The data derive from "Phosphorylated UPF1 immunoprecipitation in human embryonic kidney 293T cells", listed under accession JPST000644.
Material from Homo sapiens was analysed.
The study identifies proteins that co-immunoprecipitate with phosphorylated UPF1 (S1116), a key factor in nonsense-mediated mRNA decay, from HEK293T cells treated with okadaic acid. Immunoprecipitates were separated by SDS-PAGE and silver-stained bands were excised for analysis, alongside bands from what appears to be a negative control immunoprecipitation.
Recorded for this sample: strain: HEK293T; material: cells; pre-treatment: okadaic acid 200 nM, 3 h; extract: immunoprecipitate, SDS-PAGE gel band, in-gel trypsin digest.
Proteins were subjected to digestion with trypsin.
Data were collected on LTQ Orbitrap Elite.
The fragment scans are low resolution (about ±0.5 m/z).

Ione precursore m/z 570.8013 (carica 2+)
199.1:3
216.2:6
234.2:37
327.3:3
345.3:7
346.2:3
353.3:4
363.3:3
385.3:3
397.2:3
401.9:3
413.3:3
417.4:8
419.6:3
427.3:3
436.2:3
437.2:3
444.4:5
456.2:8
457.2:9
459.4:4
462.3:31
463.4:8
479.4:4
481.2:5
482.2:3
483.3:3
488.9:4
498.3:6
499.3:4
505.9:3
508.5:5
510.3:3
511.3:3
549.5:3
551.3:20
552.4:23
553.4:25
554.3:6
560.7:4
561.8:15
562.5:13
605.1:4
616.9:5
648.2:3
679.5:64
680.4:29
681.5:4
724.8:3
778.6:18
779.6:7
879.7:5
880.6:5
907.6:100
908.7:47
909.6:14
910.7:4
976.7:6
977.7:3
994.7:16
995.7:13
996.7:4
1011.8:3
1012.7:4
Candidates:
1. LFRFDVESK - firm
Precursor mass error: -8.3 ppm
Explained intensity: 61%
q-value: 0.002
Taxon: Homo sapiens
Neutral mass: 1139.588 Da
Order not fixed by the main ion series: L1-F2, F4-D5
Peak labels: b7 907.6; b5 679.5; b7 13C 908.7; y2 234.2; y4 462.3; b5 13C 680.4; b6 778.6; b8 994.7; prec-H2O++ 561.8; b8 13C 995.7; b3 417.4; y4 13C 463.4; b6 13C 779.6; y3-H2O 345.3; y7 880.6; y4-H2O 444.4; y3 363.3